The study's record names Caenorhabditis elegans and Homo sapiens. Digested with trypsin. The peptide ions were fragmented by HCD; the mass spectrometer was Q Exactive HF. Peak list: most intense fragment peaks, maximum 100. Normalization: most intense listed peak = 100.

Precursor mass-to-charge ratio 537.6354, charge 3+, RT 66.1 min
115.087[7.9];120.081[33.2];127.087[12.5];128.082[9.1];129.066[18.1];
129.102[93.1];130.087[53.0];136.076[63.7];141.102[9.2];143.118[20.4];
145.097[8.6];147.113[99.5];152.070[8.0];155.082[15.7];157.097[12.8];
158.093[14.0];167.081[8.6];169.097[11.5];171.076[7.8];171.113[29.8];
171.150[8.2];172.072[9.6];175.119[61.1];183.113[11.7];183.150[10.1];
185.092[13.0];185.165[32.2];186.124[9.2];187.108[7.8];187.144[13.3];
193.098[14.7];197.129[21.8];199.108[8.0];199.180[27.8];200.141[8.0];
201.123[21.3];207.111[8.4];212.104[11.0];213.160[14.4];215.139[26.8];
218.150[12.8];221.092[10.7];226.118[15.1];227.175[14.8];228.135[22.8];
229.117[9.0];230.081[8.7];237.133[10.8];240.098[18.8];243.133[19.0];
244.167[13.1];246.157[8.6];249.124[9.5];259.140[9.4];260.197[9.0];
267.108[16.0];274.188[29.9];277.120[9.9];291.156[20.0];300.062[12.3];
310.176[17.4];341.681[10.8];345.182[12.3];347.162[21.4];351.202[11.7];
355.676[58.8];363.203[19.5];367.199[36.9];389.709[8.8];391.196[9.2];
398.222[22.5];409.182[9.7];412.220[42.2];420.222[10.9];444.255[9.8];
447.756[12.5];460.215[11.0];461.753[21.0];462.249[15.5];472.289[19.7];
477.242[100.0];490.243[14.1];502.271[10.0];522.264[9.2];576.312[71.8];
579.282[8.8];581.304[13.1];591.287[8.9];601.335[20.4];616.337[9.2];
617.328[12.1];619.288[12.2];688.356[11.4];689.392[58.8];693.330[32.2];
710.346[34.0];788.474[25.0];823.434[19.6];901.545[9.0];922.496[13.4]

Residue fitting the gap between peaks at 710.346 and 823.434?
The two peaks differ by 113.088; this matches leucine or isoleucine (L/I), residue mass 113.084.

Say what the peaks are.
175.119 y1 +R, 363.203 y3 +ST, 420.222 y4 +G, 477.242 y5 +G, 576.312 y6 +V, 689.392 y7 +L, 788.474 y8 +V, 901.545 y9 +I, 345.182 b3 +KTD, 581.304 b5 +VH, 291.156 b5++, 710.346 b6 +E, 355.676 b6++, 823.434 b7 +I, 412.220 b7++, 922.496 b8 +V, 461.753 b8++, 158.093 y1-NH3, 259.140 y2-NH3, 460.215 y5-NH3, 693.330 b6-NH3, 347.162 b6-NH3++, 616.337 b12-NH3++

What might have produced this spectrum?
KTDVHEIVLVGGSTR 99%

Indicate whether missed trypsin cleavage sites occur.
Missed cleavages: 1; C-terminal to K1.

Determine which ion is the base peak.
The identity of the m/z 477.242 peak is y5: the last 5 residues (GGSTR), charge 1+.

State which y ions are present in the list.
y1, y3, y4, y5, y6, y7, y8 and y9.